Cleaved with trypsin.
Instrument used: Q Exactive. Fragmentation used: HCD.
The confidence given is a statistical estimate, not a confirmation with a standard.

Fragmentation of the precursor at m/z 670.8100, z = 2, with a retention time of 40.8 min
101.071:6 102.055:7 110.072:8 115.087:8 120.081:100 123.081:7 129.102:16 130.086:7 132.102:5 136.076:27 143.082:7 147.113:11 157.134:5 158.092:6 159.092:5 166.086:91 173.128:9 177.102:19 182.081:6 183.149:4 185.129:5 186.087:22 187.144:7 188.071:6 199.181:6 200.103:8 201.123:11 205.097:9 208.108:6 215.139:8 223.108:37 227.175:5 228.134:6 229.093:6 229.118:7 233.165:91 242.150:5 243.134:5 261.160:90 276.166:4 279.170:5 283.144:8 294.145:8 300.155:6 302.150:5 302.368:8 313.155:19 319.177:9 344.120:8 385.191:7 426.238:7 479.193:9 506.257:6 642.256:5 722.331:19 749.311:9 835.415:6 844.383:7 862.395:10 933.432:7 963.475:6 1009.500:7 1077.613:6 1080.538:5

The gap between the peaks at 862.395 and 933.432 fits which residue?
The spacing comes out at 71.037. That corresponds to alanine (A), residue mass 71.037.

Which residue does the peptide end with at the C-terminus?
F, phenylalanine.

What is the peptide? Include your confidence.
AAGFTDADLANAGF 99%

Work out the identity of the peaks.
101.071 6 unassigned
102.055 7 unassigned
110.072 8 unassigned
115.087 8 a2
120.081 100 imm. F
123.081 7 unassigned
129.102 16 unassigned
130.086 7 unassigned
132.102 5 unassigned
136.076 27 unassigned
143.082 7 b2
147.113 11 unassigned
157.134 5 unassigned
158.092 6 unassigned
159.092 5 unassigned
166.086 91 y1
173.128 9 unassigned
177.102 19 unassigned
182.081 6 unassigned
183.149 4 unassigned
185.129 5 unassigned
186.087 22 unassigned
187.144 7 unassigned
188.071 6 unassigned
199.181 6 unassigned
200.103 8 b3
201.123 11 unassigned
205.097 9 y2-H2O
208.108 6 unassigned
215.139 8 unassigned
223.108 37 y2
227.175 5 unassigned
228.134 6 unassigned
229.093 6 unassigned
229.118 7 unassigned
233.165 91 unassigned
242.150 5 unassigned
243.134 5 unassigned
261.160 90 unassigned
276.166 4 unassigned
279.170 5 unassigned
283.144 8 unassigned
294.145 8 y3
300.155 6 int(ADL)
302.150 5 unassigned
302.368 8 unassigned
313.155 19 unassigned
319.177 9 unassigned
344.120 8 unassigned
385.191 7 unassigned
426.238 7 unassigned
479.193 9 unassigned
506.257 6 unassigned
642.256 5 unassigned
722.331 19 unassigned
749.311 9 b8
835.415 6 unassigned
844.383 7 b9-H2O
862.395 10 b9
933.432 7 b10
963.475 6 unassigned
1009.500 7 unassigned
1077.613 6 unassigned
1080.538 5 unassigned